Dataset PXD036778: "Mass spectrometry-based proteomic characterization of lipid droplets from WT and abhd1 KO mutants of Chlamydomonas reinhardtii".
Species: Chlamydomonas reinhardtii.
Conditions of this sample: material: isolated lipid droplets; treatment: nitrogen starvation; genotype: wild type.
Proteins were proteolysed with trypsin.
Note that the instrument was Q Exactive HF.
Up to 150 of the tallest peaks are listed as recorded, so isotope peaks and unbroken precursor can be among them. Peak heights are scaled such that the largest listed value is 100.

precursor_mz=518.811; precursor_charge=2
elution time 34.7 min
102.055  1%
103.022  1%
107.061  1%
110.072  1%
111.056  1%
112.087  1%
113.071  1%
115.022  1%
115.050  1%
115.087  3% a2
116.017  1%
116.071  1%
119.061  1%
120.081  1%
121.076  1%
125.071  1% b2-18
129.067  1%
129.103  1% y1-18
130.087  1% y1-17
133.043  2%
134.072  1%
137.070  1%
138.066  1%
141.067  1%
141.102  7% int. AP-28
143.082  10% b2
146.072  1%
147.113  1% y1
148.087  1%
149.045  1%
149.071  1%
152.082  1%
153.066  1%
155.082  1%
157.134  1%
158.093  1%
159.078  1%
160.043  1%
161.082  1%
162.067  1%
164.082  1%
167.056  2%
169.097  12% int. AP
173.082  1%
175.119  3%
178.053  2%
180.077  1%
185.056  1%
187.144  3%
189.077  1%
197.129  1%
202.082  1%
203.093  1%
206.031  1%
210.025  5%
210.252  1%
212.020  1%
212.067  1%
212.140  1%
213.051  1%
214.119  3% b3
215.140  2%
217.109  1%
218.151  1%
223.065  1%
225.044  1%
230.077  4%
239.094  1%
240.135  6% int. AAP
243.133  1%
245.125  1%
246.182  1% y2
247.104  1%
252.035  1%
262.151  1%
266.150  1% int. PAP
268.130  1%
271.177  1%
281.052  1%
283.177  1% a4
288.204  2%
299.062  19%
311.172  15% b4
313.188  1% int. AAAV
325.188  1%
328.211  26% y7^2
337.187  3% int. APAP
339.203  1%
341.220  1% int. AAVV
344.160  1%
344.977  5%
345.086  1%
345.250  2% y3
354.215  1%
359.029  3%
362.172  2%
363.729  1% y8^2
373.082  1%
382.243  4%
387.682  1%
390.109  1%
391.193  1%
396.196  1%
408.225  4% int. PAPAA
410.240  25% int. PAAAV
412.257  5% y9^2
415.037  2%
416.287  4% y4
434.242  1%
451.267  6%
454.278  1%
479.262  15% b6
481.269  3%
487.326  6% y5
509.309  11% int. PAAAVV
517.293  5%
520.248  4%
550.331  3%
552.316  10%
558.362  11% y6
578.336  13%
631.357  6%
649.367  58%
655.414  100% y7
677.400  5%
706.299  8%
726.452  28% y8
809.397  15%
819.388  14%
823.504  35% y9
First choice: AAAPAPAAAVVK
Match confidence: confident, 99%
Also possible: none found
Formula: C47H81N13O13; Calculated mass: 1035.6077 Da; Bonds covered: 10 of 11; Precursor neutral mass: 1035.607 Da; Stretches of unproven order: none
Likely interfering peptide: DNC(cam)PTYLR, 2+, precursor 519.74. Ions: y1 175.119, b2 230.077, y2 288.204, b3 390.109, y3 451.267, y4 552.316, y5 649.367, y6 809.397